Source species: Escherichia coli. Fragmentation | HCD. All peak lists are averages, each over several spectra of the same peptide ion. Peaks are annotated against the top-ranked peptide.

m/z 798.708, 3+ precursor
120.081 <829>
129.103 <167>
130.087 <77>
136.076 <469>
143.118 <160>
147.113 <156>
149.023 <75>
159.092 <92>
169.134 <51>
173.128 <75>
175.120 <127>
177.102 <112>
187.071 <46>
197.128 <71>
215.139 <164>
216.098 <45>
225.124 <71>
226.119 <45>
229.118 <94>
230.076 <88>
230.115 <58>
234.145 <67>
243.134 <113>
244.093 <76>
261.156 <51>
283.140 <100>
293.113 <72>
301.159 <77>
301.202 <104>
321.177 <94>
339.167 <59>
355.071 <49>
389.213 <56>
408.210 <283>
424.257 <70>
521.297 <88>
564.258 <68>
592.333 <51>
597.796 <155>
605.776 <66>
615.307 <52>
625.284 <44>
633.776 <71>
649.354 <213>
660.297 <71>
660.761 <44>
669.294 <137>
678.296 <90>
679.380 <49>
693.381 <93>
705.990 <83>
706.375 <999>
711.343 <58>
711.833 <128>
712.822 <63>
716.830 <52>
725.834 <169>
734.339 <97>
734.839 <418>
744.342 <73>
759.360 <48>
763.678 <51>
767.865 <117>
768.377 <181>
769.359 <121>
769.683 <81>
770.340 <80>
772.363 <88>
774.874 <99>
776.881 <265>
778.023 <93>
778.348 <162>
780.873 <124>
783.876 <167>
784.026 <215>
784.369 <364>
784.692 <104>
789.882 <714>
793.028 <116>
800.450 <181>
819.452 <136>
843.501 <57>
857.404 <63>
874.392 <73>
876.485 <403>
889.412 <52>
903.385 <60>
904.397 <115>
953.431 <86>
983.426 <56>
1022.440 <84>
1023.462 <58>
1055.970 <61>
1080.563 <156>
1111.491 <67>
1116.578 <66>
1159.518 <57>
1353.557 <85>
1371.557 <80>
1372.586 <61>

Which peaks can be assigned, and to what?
{"y1": 147.11, "y2": 234.15, "y3": 321.18, "y4": 408.21, "y5": 521.30, "y5²⁺": 261.16, "y6": 592.33, "y7": 649.35, "y8": 706.38, "y9": 819.45, "y10": 876.49, "y12": 1080.56, "b3": 230.08, "b9": 744.34, "b11": 1022.44, "b14": 1371.56, "y1-H2O": 129.10, "y1-NH3": 130.09, "b8-H2O": 625.28, "b10-H2O": 889.41, "b14-H2O": 1353.56, "precursor-NH3³⁺": 793.03, "imm(F)": 120.08, "imm(Y)": 136.08}

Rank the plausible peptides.
GDGVGGSITYDYEGFGIGGAISSSK
Match confidence: 99%

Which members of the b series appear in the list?
b3, b9, b11 and b14.